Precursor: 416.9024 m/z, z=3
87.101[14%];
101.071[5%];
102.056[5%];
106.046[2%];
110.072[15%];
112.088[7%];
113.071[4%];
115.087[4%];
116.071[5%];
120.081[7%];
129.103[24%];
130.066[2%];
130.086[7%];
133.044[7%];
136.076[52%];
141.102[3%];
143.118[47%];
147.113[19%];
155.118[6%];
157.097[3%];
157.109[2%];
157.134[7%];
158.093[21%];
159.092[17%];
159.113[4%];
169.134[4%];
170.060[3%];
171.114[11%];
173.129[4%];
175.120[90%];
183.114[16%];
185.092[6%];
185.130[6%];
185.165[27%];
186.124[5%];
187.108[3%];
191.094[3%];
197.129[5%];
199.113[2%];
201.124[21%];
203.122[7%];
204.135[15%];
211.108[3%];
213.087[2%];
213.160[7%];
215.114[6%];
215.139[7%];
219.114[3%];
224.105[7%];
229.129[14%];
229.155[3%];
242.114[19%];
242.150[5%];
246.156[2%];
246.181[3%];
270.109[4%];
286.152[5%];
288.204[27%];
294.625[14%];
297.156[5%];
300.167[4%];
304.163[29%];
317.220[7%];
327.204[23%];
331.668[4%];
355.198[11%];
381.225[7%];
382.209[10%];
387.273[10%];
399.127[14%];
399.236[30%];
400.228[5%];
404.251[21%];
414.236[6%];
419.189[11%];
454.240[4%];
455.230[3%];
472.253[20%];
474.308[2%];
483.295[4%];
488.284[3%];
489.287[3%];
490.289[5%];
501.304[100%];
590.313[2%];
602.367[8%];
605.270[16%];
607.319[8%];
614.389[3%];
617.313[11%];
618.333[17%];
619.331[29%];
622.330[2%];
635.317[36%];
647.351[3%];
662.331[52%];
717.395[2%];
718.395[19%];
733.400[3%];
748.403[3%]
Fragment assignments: y1 +K (147.113), y3 +GI (317.220), y3++ (159.113), y4 +S (404.251), y5 +P (501.304), y6 +L (614.389), y10+++ (355.198), b2 +KG (186.124), b5 +QTG (472.253), b6 +Y (635.317), b7 +L (748.403), y1-H2O (129.103), y1-NH3 (130.086), y5-H2O (483.295), y5-H2O++ (242.150), b3-NH3 (297.156), b4-H2O++ (199.113), b5-H2O (454.240), b5-NH3 (455.230), a6 (607.319), internal PSG-H2O (224.105), internal PSG (242.114), immonium Q (101.071), immonium Y (136.076)
Peptide: KGQTGYLPSGIK
How sure: 98%
Modifications: none; Formula: C56H93N15O17; Cleavages seen: 7 of 11

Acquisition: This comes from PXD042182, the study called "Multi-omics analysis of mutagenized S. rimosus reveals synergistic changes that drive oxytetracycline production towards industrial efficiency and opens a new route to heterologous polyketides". Organism: Streptomyces rimosus subsp. rimosus. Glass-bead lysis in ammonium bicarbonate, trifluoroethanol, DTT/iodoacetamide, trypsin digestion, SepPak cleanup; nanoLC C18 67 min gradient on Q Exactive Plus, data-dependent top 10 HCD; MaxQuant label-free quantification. Sample conditions: material: cells. Enzyme: trypsin. Charge deconvolution was applied to those fragments whose charge was readable.